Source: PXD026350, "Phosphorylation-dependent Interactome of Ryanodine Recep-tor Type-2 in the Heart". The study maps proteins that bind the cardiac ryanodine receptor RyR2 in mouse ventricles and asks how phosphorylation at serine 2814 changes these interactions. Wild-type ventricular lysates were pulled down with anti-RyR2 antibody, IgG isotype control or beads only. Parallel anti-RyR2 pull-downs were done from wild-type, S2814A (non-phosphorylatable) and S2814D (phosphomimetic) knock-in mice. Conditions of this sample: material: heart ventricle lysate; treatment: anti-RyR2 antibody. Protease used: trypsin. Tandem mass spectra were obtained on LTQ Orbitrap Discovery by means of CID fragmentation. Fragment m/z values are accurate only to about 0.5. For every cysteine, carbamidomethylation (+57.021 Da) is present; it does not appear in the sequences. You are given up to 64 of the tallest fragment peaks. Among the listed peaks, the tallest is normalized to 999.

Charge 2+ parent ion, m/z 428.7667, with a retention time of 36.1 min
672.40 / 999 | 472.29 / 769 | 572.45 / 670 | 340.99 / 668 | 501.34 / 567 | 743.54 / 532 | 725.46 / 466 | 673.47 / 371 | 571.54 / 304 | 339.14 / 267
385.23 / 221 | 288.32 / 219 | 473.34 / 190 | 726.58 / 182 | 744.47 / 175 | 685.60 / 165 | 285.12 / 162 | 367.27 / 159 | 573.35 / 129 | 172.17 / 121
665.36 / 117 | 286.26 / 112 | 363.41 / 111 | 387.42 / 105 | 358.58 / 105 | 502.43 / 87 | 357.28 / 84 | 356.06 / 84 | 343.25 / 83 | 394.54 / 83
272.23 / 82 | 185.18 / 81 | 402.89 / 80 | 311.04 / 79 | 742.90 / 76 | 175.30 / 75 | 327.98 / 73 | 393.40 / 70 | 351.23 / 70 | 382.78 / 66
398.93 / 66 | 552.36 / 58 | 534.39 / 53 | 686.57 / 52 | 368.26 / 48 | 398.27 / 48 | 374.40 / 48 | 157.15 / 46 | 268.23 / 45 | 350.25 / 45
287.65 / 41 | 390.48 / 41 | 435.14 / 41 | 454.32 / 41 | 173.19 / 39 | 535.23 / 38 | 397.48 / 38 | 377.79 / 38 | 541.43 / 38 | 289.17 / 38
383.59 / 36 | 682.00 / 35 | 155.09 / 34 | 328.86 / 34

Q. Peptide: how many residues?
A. 8 residues long.

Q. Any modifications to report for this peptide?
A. No, none.

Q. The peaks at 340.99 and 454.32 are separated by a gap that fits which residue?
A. The observed gap, 113.33, agrees with the residue mass of leucine or isoleucine (L/I), 113.08.

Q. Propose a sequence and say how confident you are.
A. {"IAVGLDLR": "95%"}

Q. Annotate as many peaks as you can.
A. [(175.30, "y1"), (185.18, "b2"), (288.32, "y2"), (340.99, "b4"), (385.23, "y3-H2O"), (454.32, "b5"), (672.40, "y6"), (673.47, "y6 iso1"), (743.54, "y7"), (744.47, "y7 iso1")]

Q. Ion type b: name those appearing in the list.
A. b2, b4 and b5.

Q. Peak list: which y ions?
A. y1, y2, y6 and y7.

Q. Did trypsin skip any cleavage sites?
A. No.